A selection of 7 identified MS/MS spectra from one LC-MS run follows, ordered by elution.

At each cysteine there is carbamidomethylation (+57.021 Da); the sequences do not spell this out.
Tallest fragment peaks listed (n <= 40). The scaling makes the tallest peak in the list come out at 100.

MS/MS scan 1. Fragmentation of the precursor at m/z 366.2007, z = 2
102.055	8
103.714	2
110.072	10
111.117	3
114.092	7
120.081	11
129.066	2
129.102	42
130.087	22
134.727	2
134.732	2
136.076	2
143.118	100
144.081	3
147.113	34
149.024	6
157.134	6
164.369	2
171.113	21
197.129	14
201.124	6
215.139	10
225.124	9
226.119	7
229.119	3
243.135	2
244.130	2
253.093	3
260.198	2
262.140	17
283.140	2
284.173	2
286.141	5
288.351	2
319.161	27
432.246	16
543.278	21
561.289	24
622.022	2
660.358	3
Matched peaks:
y1 +K	147.11
y2 +D	262.14
y3 +G	319.16
y4 +L	432.25
y5 +E	561.29
y6 +V	660.36
b2 +AV	171.11
y1-H2O	129.10
y1-NH3	130.09
y2-H2O	244.13
y5-H2O	543.28
a2	143.12
VE-CO internal	201.12
EL-CO internal	215.14
EL-H2O internal	225.12
VE internal	229.12
EL internal	243.14
LGD internal	286.14
imm E	102.06
Peptide candidates:
  AVELGDK | 99%
Precursor mass error: +1.0 ppm; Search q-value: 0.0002; Protein match: Ubiquitin carboxyl-terminal hydrolase 7 (Usp7, Q6A4J8); Neutral mass: 730.387 Da

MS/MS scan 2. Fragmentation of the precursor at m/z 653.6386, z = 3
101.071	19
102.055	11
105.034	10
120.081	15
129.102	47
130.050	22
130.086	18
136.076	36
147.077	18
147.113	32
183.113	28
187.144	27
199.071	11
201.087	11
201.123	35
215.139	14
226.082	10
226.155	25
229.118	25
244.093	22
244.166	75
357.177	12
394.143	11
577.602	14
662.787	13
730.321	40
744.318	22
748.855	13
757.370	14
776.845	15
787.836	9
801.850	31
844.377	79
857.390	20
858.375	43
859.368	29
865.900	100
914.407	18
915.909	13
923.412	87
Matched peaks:
y1 +K	147.11
y2 +P	244.17
y13^2+	757.37
y15^2+ +GC	865.90
y15^3+	577.60
y16^2+ +D	923.41
b2 +LD	229.12
b14^2+	776.85
b15^2+ +Y	858.38
y1-H2O	129.10
y1-NH3	130.09
y2-H2O	226.16
y13-NH3^2+	748.86
y15-NH3^2+	857.39
y16-H2O^2+	914.41
a2	201.12
AE internal	201.09
imm E	102.06
imm F	120.08
imm Y	136.08
Peptide candidates:
  LDGCFSSSRERAEGYPK | 90%
Precursor mass error: -0.6 ppm; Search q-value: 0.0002; Protein match: Alpha-N-acetylgalactosaminidase (Naga, Q9QWR8); Neutral mass: 1957.894 Da

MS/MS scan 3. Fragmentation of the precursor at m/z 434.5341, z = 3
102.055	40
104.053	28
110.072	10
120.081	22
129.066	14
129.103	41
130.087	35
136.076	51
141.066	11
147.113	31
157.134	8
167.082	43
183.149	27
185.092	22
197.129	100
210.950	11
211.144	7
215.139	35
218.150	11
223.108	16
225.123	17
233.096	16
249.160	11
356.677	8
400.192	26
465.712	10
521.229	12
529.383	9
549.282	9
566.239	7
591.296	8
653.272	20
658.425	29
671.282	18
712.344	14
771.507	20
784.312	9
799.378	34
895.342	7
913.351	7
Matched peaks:
y1 +K	147.11
y4 +RMD	549.28
y5 +Y	712.34
y5^2+	356.68
y6 +S	799.38
y6^2+	400.19
y7^2+ +M	465.71
y1-H2O	129.10
y1-NH3	130.09
y8-H2O^2+	521.23
b2-H2O	225.12
a1	102.06
a2	215.14
YRMD internal	566.24
imm M	104.05
imm Y	136.08
Peptide candidates:
  ELEMSYRMDK | 99%
Precursor mass error: +1.0 ppm; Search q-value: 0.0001; Protein match: Sterile alpha motif domain-containing protein 9-like (Samd9l, Q69Z37); Neutral mass: 1300.580 Da

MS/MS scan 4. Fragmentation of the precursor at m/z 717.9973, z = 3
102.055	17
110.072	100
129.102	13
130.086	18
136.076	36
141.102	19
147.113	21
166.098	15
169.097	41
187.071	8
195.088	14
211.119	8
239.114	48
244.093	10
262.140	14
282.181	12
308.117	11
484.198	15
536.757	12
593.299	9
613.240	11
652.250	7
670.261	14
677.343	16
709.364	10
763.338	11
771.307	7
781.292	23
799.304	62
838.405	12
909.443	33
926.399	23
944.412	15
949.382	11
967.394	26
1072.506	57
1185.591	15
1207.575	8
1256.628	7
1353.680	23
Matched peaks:
y1 +K	147.11
y2 +D	262.14
y6	709.36
y7 +E	838.41
y8 +A	909.44
y9 +Y	1072.51
y9^2+	536.76
y10 +I	1185.59
y10^2+	593.30
y11 +A	1256.63
y12 +P	1353.68
y12^2+	677.34
b2 +HT	239.11
b4 +MN	484.20
b5 +E	613.24
b6 +G	670.26
b7 +E	799.30
b9 +PA	967.39
y1-H2O	129.10
y1-NH3	130.09
b6-H2O	652.25
b7-H2O	781.29
b9-H2O	949.38
a2	211.12
a7	771.31
PA-CO internal	141.10
PA internal	169.10
EG internal	187.07
NE internal	244.09
PAI internal	282.18
imm E	102.06
imm H	110.07
imm Y	136.08
Peptide candidates:
  HTMNEGEPAIYAERAGYDK | 99%
Precursor mass error: +0.4 ppm; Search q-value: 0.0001; Protein match: Testin (Tes, Q921W7); Neutral mass: 2150.970 Da

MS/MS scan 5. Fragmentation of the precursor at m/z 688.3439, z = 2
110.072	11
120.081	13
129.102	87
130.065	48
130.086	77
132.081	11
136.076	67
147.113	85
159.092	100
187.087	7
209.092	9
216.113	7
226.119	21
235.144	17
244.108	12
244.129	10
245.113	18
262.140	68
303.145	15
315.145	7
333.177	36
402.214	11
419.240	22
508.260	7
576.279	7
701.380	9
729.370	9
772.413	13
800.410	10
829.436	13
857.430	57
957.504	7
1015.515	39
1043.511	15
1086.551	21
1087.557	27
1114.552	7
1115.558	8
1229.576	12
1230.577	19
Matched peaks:
y1 +K	147.11
y2 +D	262.14
y3 +A	333.18
y5 +GW	576.28
b3 +VYR	419.24
b5 +YF	729.37
b6 +A	800.41
b7 +G	857.43
b8 +W	1043.51
b9 +A	1114.55
b10 +D	1229.58
y1-H2O	129.10
y1-NH3	130.09
y2-H2O	244.13
y2-NH3	245.11
b3-NH3	402.21
a2	235.14
a5	701.38
a6	772.41
a7	829.44
a8	1015.52
a9	1086.55
GW-CO internal	216.11
GW internal	244.11
AGW internal	315.15
imm F	120.08
imm Y	136.08
imm W	159.09
a9 13C	1087.56
b9 13C	1115.56
Peptide candidates:
  VYRYFAGWADK | 99%
Precursor mass error: +0.9 ppm; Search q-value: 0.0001; Protein match: Aldehyde dehydrogenase X, mitochondrial (Aldh1b1, Q9CZS1); Neutral mass: 1374.673 Da

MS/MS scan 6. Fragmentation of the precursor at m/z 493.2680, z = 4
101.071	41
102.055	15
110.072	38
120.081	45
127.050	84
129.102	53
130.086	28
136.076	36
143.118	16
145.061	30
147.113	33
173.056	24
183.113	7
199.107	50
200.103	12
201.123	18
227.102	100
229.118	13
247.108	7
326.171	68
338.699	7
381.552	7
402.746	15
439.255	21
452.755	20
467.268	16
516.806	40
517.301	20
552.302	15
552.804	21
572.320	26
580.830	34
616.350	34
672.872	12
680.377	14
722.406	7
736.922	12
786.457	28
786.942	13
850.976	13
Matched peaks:
y1 +K	147.11
y6^2+	402.75
y7^2+ +E	467.27
y8^2+ +V	516.81
y9^2+ +Q	580.83
y10^2+ +A	616.35
y11^2+ +Q	680.38
y12^2+ +L	736.92
y13^2+ +V	786.46
y14^2+ +E	850.98
b2 +GD	173.06
y1-H2O	129.10
y1-NH3	130.09
y9-NH3^2+	572.32
a2	145.06
PEV internal	326.17
PEVL internal	439.26
imm Q	101.07
imm E	102.06
Peptide candidates:
  GDPEVLQAQVERIMTRK | 99%
Precursor mass error: +0.7 ppm; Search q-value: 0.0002; Protein match: Transient receptor potential cation channel subfamily M member 4 (Trpm4, Q7TN37); Neutral mass: 1969.043 Da

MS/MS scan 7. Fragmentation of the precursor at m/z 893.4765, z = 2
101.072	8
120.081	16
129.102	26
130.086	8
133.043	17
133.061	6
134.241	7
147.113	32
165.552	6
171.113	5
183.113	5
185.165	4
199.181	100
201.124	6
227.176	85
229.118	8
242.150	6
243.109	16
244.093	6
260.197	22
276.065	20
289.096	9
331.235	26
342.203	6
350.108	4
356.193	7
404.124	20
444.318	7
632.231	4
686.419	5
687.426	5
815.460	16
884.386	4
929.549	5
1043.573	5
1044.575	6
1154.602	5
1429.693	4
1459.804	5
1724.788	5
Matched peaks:
y1 +K	147.11
y2 +L	260.20
y3 +A	331.24
y4 +L	444.32
y6 +NQ	686.42
y7 +E	815.46
y9 +DI	1043.57
b2 +LL	227.18
y1-H2O	129.10
y1-NH3	130.09
y10-NH3	1154.60
a2	199.18
LD-CO internal	201.12
LD internal	229.12
QL internal	242.15
NQ internal	243.11
QD internal	244.09
DC internal	276.07
CQ internal	289.10
LLD internal	342.20
NQL internal	356.19
DCQ internal	404.12
imm Q	101.07
imm C(cam)	133.04
y9 13C	1044.58
Peptide candidates:
  LLLDCQDIENQLALK | 99%
Precursor mass error: +2.4 ppm; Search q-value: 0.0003; Protein match: Nesprin-2 (Syne2, Q6ZWQ0); Neutral mass: 1784.938 Da

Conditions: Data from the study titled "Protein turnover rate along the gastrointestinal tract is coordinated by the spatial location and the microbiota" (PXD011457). The analysed material came from Mus musculus. Experimental condition: fraction: SAX fraction pH 3. The sample was digested using trypsin. Fragmented using HCD.